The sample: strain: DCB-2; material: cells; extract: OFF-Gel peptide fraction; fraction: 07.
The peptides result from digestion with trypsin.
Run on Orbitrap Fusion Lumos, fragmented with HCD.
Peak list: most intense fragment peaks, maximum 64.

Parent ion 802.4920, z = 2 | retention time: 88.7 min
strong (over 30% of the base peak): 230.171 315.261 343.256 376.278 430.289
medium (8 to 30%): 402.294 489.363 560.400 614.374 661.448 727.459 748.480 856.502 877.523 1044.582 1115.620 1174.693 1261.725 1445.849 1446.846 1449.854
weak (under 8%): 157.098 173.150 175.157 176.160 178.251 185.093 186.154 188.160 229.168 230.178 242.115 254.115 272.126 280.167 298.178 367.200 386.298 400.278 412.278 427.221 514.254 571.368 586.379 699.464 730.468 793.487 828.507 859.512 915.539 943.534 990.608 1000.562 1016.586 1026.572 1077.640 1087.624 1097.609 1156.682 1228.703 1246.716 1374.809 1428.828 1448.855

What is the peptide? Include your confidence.
(tmt)-LSPSLESTALK(tmt) - confident

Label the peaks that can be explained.
tag ion (230.171); b1 (343.256); b2 (430.289); y1 (376.278); a1 (315.261); y9 (1174.693); y2 (489.363); y5 (748.480); y10 (1261.725); b6 (856.502); y3 (560.400); a2 (402.294); y6 (877.523); b9 (1115.620); b8 (1044.582); b4 (614.374); b5 (727.459); y4 (661.448); a5 (699.464); b10 (1228.703); b7 (943.534); y8 (1077.640); int. SP (185.093); int. PSLE (427.221); y7 (990.608); b8-18 (1026.572); a8 (1016.586); a4 (586.379); a6 (828.507); int. SP-28 (157.098); int. SPS-18 (254.115); b2-18 (412.278); a9 (1087.624); int. PSL-18 (280.167); b9-18 (1097.609); y9-18 (1156.682); precursor-18^2 (793.487); y6-18 (859.512); int. PSLES (514.254); int. PSL (298.178); a7 (915.539); int. SPS (272.126); y5-18 (730.468)

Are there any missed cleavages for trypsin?
Missed sites: 0.

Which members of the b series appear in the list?
b1, b2, b4, b5, b6, b7, b8, b9 and b10.

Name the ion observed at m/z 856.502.
The ion b6 gives the peak at m/z 856.502; it corresponds to the first 6 residues (LSPSLE), charge 1+.